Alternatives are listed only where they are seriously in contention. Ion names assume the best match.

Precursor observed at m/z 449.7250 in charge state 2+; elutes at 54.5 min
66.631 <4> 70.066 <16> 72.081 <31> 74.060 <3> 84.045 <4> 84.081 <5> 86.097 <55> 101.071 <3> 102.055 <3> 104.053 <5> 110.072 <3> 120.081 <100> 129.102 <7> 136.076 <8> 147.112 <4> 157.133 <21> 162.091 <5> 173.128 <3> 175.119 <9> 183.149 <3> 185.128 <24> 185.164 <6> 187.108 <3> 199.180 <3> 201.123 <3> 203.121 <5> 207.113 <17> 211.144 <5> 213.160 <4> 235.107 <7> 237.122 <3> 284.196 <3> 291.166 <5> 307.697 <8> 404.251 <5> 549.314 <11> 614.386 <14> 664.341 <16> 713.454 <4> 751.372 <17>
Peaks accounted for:
86.097: immonium L/I
120.081: immonium F
175.119: y1
207.113: a2
235.107: b2
549.314: y4
664.341: y5
751.372: y6
Match: FSDFNLR
Assignment confidence: very high, 99%
Competing matches: nothing close
Modified residues: none; Chemical formula: C41H59N11O12; Error: +1.1 ppm; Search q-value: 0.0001; Taxon: Giardia intestinalis; Stretches of unproven order: F4-L6

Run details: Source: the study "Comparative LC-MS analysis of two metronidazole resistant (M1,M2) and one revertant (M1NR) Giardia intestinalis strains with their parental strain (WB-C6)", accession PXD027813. Derived from Giardia lamblia ATCC 50803. Sample details: material: trophozoite cells; medium: TYI-S-33; strain: WB-C6; genotype: parental, metronidazole sensitive. Enzymatic digestion was performed using trypsin. Fragmentation by HCD; spectra measured on Q Exactive Plus.